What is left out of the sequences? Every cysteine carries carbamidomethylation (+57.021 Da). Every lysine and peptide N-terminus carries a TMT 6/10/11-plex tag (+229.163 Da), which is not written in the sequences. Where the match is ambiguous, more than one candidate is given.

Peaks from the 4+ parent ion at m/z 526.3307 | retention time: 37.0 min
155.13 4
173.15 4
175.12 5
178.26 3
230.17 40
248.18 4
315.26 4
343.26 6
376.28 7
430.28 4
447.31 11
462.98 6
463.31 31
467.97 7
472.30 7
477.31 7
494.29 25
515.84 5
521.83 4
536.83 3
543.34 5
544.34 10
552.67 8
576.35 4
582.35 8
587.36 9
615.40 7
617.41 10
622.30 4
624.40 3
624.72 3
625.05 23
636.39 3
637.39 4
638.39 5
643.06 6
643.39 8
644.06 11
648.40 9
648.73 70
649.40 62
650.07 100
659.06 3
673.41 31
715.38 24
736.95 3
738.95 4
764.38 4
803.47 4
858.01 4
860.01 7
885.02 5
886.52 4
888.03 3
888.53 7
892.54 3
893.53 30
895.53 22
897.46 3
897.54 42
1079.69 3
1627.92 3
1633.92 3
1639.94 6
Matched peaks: intact tag = 230.17 | a1 = 315.26 | b1 = 343.26 | y1 = 376.28 | y2 = 447.31 | y6+++ = 463.31 | b2 = 472.30 | b7+++ = 477.31 | y5++ = 515.84 | precursor-H2O++++ = 521.83 | b6++ = 536.83 | b3 = 543.34 | y9+++ = 544.34 | b9+++ = 552.67 | y3 = 576.35 | y10+++ = 587.36 | y4 = 673.41 | b5 = 715.38
ID: LEAGDKKPEAK (high)
Mods: only the fixed ones | Formula: C83[13C]16H168N18[15N]4O26 | Bond coverage: 9 of 10 | Protein match: NADH dehydrogenase [ubiquinone] iron-sulfur protein 3, mitochondrial (Ndufs3, G3GYL3) | Protein positions: 253-263 | Species: Cricetulus griseus | Stretches of unproven order: G4-D5

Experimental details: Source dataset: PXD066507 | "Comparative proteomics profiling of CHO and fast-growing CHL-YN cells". organism=Cricetulus griseus. Sample conditions: tmt channels: CHO-K1-IgG cells, CHL-YN-IgG cells, lung tissue (triplicates); fraction: 12. Digestion was done with trypsin. Spectra from Orbitrap Fusion Lumos, fragmentation method HCD.